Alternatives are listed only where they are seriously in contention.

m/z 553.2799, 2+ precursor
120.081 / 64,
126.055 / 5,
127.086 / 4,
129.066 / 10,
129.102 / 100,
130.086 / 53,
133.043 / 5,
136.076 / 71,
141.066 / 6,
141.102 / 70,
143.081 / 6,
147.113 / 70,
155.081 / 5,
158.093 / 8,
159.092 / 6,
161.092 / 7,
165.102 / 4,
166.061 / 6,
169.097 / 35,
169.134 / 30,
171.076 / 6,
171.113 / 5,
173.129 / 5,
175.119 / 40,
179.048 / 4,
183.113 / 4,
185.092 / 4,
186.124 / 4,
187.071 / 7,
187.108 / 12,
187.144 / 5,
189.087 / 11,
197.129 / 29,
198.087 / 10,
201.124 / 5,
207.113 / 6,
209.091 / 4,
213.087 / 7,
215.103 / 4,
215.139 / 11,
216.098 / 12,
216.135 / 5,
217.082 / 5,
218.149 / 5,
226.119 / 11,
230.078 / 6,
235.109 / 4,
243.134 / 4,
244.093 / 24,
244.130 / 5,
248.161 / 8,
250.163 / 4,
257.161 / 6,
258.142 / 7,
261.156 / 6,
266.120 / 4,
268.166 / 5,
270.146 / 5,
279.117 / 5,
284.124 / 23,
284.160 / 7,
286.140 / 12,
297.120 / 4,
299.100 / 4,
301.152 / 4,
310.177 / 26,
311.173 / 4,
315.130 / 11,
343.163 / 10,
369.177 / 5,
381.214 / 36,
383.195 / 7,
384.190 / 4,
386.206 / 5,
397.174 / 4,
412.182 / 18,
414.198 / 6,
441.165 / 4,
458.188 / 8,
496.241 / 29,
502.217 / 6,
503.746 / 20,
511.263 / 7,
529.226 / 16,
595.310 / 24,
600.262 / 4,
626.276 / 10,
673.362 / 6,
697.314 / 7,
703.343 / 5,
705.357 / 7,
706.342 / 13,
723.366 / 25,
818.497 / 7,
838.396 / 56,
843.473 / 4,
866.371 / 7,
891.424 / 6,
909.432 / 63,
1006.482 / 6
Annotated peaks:
y1 147.113
y2 310.177
y3 381.214
y4 496.241
y5 595.310
y6 723.366
y7 838.396
y8 909.432
y9 1006.482
y9²⁺ 503.746
b2 197.129
b3 268.166
b4 383.195
y1-H2O 129.102
y1-NH3 130.086
y6-H2O 705.357
y6-NH3 706.342
y8-H2O 891.424
a2 169.134
internal PA-CO 141.102
internal PA 169.097
internal AD 187.071
internal VD-CO 187.108
internal AY-CO 207.113
internal VD 215.103
internal DQ-CO 216.098
internal AY 235.109
internal DQ 244.093
internal PAD 284.124
internal VDA 286.140
internal ADQ 315.130
internal DQV 343.163
internal PADQ 412.182
internal ADQV 414.198
internal DQVD 458.188
internal PADQVD 626.276
immonium Y 136.076
Sequence: VPADQVDAYK (99%)
Theoretical neutral mass: 1104.5451 Da
Error: +0.1 ppm
Bond coverage: 9 of 9
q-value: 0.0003
From protein: Surface antigen, putative (TDE_2735, Q73J41)
Protein positions: 434-443
Protein's organism: Treponema denticola

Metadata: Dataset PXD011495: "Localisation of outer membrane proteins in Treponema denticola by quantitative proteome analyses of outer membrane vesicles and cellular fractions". The sample comes from Treponema denticola ATCC 35405. Sample details: strain: ATCC 35405. Protease for the digest: trypsin. Spectra were recorded on Q Exactive using HCD fragmentation.